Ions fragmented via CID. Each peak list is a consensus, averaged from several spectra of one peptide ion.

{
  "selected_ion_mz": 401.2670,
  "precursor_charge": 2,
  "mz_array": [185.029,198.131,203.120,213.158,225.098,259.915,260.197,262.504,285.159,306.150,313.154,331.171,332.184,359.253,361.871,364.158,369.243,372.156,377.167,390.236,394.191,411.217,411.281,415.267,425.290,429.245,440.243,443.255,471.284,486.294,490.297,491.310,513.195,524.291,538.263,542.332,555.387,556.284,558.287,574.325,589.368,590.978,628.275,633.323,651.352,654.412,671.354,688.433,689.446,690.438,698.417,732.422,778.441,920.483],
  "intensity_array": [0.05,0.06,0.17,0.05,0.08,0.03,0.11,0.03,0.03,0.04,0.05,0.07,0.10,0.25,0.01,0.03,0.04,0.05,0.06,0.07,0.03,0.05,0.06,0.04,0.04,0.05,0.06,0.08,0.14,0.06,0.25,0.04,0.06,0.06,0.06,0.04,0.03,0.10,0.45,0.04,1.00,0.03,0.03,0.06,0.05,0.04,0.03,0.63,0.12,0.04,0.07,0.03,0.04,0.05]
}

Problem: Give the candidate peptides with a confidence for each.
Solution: LVVMVLK (0.98)

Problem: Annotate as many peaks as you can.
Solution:
  213.16 b2
  260.20 y2
  359.25 y3
  415.27 a4
  429.25 internal VVMV
  443.26 b4
  490.30 y4
  542.33 b5
  589.37 y5
  688.43 y6
  689.45 y6 M+1
  690.44 y6 M+2